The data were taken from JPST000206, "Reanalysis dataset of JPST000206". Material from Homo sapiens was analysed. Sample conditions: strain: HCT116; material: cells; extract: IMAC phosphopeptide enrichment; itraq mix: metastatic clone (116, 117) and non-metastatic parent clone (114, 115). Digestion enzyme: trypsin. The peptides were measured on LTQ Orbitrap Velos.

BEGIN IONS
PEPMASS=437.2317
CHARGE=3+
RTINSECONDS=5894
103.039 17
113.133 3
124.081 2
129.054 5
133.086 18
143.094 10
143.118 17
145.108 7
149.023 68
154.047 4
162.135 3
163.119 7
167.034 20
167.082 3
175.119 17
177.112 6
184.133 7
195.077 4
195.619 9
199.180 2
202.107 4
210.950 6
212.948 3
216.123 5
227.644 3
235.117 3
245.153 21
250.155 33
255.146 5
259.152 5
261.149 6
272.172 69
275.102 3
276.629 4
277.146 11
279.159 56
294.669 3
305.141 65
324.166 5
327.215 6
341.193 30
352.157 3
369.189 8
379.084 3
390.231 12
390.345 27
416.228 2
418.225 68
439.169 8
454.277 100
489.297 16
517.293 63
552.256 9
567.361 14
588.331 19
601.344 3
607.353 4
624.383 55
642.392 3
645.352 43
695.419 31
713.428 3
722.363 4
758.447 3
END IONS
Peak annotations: 175.119: y1 +R; 272.172: y2 +P; 439.169: y3 +S(+79.97); 552.256: y4 +L; 276.629: y4(2+); 722.363: y6 +GL; 305.141: b1 +(+144.10)-C(+57.02); 418.225: b2 +L; 517.293: b3 +V; 588.331: b4 +A; 645.352: b5 +G; 255.146: y2-NH3; 341.193: y3-H3PO4; 454.277: y4-H3PO4; 227.644: y4-H3PO4(2+); 567.361: y5-H3PO4; 324.166: y5-H2O(2+); 624.383: y6-H3PO4; 695.419: y7-H3PO4; 277.146: a1; 390.231: a2; 489.297: a3; 145.108: intact tag
Best match: (+144.10)-C(+57.02)LVAGLLS(+79.97)PR (prob. 0.99)
Mods: an iTRAQ 4-plex tag on the N-terminus, carbamidomethylation on C1 and phosphorylation on S8
Chemical formula: C51[13C]3H97N15[15N]O17PS
Theoretical neutral mass: 1308.6747 Da
Share of listed intensity explained: 61%
Cleavages seen: 9 of 9
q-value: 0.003
Protein: Protein ELYS (AHCTF1, Q8WYP5)
Neutral mass: 1308.673 Da